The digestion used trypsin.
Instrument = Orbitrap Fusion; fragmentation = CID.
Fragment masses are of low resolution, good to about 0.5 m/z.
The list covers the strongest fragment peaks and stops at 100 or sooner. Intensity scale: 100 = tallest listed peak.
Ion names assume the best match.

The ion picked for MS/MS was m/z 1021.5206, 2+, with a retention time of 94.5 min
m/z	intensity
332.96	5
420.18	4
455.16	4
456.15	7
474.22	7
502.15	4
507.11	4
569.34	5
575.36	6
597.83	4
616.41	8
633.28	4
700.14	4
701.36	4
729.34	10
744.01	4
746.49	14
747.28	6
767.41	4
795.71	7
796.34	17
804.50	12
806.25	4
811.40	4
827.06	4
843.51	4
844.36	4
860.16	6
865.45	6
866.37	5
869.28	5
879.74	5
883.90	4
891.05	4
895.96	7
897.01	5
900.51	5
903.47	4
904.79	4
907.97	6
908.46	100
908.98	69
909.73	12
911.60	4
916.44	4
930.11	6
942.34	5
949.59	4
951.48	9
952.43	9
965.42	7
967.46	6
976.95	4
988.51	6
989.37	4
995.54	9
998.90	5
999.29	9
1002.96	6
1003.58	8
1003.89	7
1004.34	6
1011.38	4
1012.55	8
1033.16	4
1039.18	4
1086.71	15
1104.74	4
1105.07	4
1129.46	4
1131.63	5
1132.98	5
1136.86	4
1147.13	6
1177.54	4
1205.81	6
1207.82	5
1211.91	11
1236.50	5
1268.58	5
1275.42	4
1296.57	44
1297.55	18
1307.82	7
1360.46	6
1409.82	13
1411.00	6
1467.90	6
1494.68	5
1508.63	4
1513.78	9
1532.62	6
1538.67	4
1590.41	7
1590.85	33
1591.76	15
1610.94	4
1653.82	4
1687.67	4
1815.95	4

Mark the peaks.
575.36 [y5]; 804.50 [y7]; 951.48 [y8]; 1307.82 [y12]; 1590.85 [y15]; 796.34 [y15^2+]; 1815.95 [y17]; 908.46 [y17^2+]; 1467.90 [b14]; 1653.82 [b16]; 1003.58 [b10-NH3]; 1012.55 [precursor-H2O^2+]; 1591.76 [y15 isotope]

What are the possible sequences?
LLPQPGEATLAFNDGEELK (prob. 0.99)

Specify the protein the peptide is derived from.
Uncharacterized protein (AB1Y20_017665, A0AB34JL73), residues 272 to 290.

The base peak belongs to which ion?
For m/z 908.46, the assignment is y17^2+: the last 17 residues (PQPGEATLAFNDGEELK), charge 2+.